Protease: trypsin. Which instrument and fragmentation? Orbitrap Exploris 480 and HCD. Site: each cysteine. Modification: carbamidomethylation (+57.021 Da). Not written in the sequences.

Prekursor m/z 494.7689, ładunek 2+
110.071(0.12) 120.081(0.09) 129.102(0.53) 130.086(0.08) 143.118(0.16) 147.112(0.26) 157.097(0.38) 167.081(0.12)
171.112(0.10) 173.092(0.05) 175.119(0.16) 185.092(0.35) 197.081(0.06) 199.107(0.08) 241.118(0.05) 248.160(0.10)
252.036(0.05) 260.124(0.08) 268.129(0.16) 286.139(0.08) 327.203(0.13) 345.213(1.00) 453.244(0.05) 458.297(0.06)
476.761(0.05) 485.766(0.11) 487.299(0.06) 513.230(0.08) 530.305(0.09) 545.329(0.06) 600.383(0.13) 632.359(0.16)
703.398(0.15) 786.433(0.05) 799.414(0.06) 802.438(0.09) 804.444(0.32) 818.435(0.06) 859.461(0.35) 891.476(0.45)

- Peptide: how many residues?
  It has 10 residues.

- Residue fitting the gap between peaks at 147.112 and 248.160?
  Observed 101.048, residue mass 101.048, matched to threonine (T).

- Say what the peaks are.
  147.11 is y1; 248.16 is y2; 345.21 is y3; 458.30 is y4; 545.33 is y5; 632.36 is y6; 703.40 is y7; 804.44 is y8; 891.48 is y9; 185.09 is b2; 286.14 is b3; 129.10 is y1-H2O; 130.09 is y1-NH3; 327.20 is y3-H2O; 786.43 is y8-H2O; 167.08 is b2-H2O; 268.13 is b3-H2O; 513.23 is b6-H2O; 157.10 is a2; 485.77 is precursor-H2O^2; 171.11 is int(PT-CO); 173.09 is int(TA); 199.11 is int(PT); 260.12 is int(STA)

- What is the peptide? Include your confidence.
  PSTASSIPTK
Probability: 0.99

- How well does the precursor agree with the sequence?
  From the calculated m/z, 494.7691, an error of -0.4 ppm follows.

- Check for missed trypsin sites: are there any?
  Zero.

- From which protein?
  ATP synthase subunit delta', mitochondrial (BnaAnng07210D, A0A078I1G2, Brassica napus), residues 63 to 72; it is shared, with other genes numbering 8.